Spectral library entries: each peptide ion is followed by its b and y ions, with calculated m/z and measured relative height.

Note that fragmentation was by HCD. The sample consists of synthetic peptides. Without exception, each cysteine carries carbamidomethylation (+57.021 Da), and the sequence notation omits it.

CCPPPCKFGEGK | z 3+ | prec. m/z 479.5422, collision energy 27
147.113:0.05 (y1)
204.134:0.08 (y2)
321.069:0.19 (b2)
333.177:0.01 (y3)
333.184:0.01 (y6^2+)
390.198:0.03 (y4)
418.121:0.03 (b3)
461.726:0.12 (y8^2+)
510.253:0.45 (y9^2+)
515.174:0.04 (b4)
537.267:0.09 (y5)
558.779:1.00 (y10^2+)
638.794:0.02 (y11^2+)
665.362:0.04 (y6)
772.258:0.01 (b6)
825.392:0.03 (y7)
922.445:0.09 (y8)
1019.498:0.03 (y9)

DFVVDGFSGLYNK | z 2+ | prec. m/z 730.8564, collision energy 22
147.113:0.08 (y1)
261.156:0.16 (y2)
263.103:0.89 (b2)
362.171:1.00 (b3)
424.219:0.18 (y3)
461.239:0.22 (b4)
550.275:0.06 (y10^2+)
576.266:0.09 (b5)
594.325:0.14 (y5)
599.809:0.17 (y11^2+)
633.288:0.04 (b6)
673.343:0.06 (y12^2+)
681.357:0.26 (y6)
780.356:0.05 (b7)
828.425:0.11 (y7)
867.388:0.05 (b8)
885.446:0.37 (y8)
1000.473:0.81 (y9)
1099.542:0.71 (y10)
1198.610:0.15 (y11)

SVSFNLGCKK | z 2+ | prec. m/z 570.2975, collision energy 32
147.113:0.06 (y1)
187.108:0.43 (b2)
274.140:0.12 (b3)
275.208:0.04 (y2)
360.197:0.04 (y6^2+)
433.731:0.09 (y7^2+)
435.238:0.04 (y3)
477.247:0.54 (y8^2+)
492.260:0.27 (y4)
526.781:0.07 (y9^2+)
535.251:0.01 (b5)
605.344:0.19 (y5)
648.335:0.01 (b6)
719.387:0.33 (y6)
866.455:0.23 (y7)
953.487:1.00 (y8)
993.482:0.01 (b9)
1052.556:0.01 (y9)